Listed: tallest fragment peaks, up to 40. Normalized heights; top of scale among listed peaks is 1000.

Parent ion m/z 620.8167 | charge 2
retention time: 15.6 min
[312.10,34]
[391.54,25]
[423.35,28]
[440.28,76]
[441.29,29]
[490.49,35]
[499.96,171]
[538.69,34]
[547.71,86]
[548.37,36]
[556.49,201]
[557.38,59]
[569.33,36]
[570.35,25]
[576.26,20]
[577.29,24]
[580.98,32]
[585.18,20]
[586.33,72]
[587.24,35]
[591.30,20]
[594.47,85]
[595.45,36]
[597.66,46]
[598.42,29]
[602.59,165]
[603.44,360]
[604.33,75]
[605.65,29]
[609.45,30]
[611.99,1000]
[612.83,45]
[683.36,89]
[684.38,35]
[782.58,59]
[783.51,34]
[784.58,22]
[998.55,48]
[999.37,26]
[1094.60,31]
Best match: ELSEVNEHRK
Chance of being right: 0.99
Competing matches: n/a
Modifications: none; Error: -1.5 ppm; Share of listed intensity explained: 54%; Bond coverage: 6 of 9; Taxon: Clostridioides difficile; Precursor neutral mass: 1239.619 Da; Order taken from the database: S3-E4, H8-K10
Identified fragments:
[312.10,34] b3-H2O
[391.54,25] unassigned
[423.35,28] y3-NH3
[440.28,76] y3
[441.29,29] unassigned
[490.49,35] unassigned
[499.96,171] y8(2+)
[538.69,34] unassigned
[547.71,86] unassigned
[548.37,36] unassigned
[556.49,201] y9(2+)
[557.38,59] unassigned
[569.33,36] y4
[570.35,25] unassigned
[576.26,20] unassigned
[577.29,24] unassigned
[580.98,32] unassigned
[585.18,20] unassigned
[586.33,72] unassigned
[587.24,35] unassigned
[591.30,20] unassigned
[594.47,85] unassigned
[595.45,36] unassigned
[597.66,46] unassigned
[598.42,29] unassigned
[602.59,165] unassigned
[603.44,360] unassigned
[604.33,75] unassigned
[605.65,29] unassigned
[609.45,30] unassigned
[611.99,1000] precursor-H2O(2+)
[612.83,45] unassigned
[683.36,89] y5
[684.38,35] y5 13C
[782.58,59] y6
[783.51,34] unassigned
[784.58,22] unassigned
[998.55,48] y8
[999.37,26] y8 13C
[1094.60,31] unassigned

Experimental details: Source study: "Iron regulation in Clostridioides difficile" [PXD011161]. The sample was taken from Clostridioides difficile 050-P50-2011. Sample details: material: cells (cytoplasmic proteome); genotype: wild type; treatment: high iron; dose: 15 µM iron; time: exponential growth phase; medium: Clostridium difficile minimal medium (CDMM). Enzyme used for proteolysis: trypsin. Spectra were recorded on LTQ Orbitrap Elite using CID fragmentation. MS2 resolution: low (0.5 m/z tolerance).